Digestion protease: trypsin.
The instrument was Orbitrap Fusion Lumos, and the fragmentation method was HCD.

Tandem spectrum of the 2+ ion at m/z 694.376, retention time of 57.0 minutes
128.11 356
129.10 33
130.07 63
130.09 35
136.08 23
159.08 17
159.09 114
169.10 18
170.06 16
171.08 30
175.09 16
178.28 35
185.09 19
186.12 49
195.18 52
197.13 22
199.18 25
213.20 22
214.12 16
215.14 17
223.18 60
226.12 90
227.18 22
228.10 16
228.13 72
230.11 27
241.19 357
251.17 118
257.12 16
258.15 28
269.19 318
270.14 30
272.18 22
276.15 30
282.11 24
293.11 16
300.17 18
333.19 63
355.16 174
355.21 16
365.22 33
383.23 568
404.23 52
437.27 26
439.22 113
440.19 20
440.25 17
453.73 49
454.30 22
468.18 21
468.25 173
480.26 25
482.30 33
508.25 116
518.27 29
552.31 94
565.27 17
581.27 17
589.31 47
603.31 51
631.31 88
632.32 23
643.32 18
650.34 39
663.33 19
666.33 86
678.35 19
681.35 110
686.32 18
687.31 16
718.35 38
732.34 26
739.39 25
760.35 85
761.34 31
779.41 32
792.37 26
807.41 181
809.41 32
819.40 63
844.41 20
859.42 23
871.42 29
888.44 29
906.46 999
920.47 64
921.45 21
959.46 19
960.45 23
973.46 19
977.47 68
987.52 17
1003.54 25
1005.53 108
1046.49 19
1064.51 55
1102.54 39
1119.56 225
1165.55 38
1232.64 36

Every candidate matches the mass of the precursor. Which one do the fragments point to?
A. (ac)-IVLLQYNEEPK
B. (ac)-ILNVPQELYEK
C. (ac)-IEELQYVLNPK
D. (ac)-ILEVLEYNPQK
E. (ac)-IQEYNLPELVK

B, peptide (ac)-ILNVPQELYEK. Series b and y, matched ions: 1 for A, 13 for B, 2 for C, 3 for D and 1 for E.

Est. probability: 85%
Assigned peaks: 276.15 = y2 | 439.22 = y3 | 552.31 = y4 | 681.35 = y5 | 809.41 = y6 | 906.46 = y7 | 453.73 = y7^2+ | 1005.53 = y8 | 1119.56 = y9 | 1232.64 = y10 | 269.19 = b2 | 383.23 = b3 | 482.30 = b4 | 129.10 = y1-H2O | 130.09 = y1-NH3 | 258.15 = y2-H2O | 663.33 = y5-H2O | 792.37 = y6-NH3 | 888.44 = y7-H2O | 987.52 = y8-H2O | 1102.54 = y9-NH3 | 251.17 = b2-H2O | 365.22 = b3-H2O | 128.11 = a1 | 241.19 = a2 | 454.30 = a4 | 186.12 = int. NV-CO | 197.13 = int. VP | 214.12 = int. NV | 226.12 = int. PQ | 228.13 = int. LN | 293.11 = int. YE | 355.16 = int. PQE | 468.25 = int. PQEL | 631.31 = int. PQELY | 760.35 = int. PQELYE | 136.08 = Y immonium